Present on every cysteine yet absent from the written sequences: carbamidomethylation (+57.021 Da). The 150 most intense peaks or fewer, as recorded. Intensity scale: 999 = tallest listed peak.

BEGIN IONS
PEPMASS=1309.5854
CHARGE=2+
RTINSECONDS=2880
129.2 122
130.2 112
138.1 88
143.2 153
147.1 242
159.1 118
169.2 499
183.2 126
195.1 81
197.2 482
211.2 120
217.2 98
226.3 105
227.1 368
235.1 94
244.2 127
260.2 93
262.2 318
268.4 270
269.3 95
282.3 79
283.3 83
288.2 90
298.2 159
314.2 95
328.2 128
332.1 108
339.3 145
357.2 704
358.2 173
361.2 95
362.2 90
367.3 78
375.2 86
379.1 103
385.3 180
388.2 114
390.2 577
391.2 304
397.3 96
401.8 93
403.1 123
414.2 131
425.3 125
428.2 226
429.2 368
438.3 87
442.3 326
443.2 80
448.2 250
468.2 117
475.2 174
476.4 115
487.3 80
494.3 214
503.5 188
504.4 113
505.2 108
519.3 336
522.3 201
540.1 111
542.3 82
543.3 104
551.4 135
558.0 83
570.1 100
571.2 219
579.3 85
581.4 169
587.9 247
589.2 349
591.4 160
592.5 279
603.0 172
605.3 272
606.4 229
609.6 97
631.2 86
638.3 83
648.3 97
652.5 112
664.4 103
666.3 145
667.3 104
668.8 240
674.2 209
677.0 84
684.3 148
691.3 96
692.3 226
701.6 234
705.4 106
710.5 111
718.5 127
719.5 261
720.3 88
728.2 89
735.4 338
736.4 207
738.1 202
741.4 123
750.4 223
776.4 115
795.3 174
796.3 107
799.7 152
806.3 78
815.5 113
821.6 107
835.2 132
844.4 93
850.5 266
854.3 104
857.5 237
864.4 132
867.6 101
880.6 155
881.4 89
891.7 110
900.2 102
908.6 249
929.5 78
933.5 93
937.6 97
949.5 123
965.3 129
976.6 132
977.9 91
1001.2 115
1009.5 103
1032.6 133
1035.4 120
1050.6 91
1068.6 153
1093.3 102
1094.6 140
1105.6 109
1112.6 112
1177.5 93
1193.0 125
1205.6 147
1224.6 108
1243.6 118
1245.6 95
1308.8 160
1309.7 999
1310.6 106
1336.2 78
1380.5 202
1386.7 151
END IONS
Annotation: y1 = 147.1, y2 = 262.2, y4 = 448.2, y5 = 519.3, y6 = 648.3, y7 = 735.4, y8 = 850.5, y9 = 949.5, y10 = 1112.6, y11 = 1243.6, y18^2 = 1032.6, b3 = 268.4, b4 = 367.3, b7 = 692.3, b9 = 908.6, y2-18 = 244.2, a2 = 143.2, a4 = 339.3, a7 = 664.4, y7 isotope = 736.4
Peptide: GIPVMGHSEGICHMYVDSEASVDK (99%)
Mods: only the fixed ones
Calculated monoisotopic mass: 2617.1611 Da
Precursor mass error: -1.9 ppm
Explained intensity: 16%
Bond coverage: 15 of 23
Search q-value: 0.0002
Species: Homo sapiens
Residues the ladder does not order: G1-P3, M5-G6, S8-E9, G10-H13, S21-V22

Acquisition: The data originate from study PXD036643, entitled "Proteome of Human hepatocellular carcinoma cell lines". Sample: Homo sapiens. Experimental condition: run type: fraction series; strain: HCCLM3; material: cultured cells; health: hepatocellular carcinoma; medium: DMEM with 10% fetal bovine serum; extract: whole-cell lysate tryptic peptides, high-pH reversed-phase fractionated; fraction: 3. The proteins underwent trypsin digestion. The fragmentation method was HCD, and the measurements were made on Q Exactive HF. MS2 resolution: low (0.5 m/z tolerance).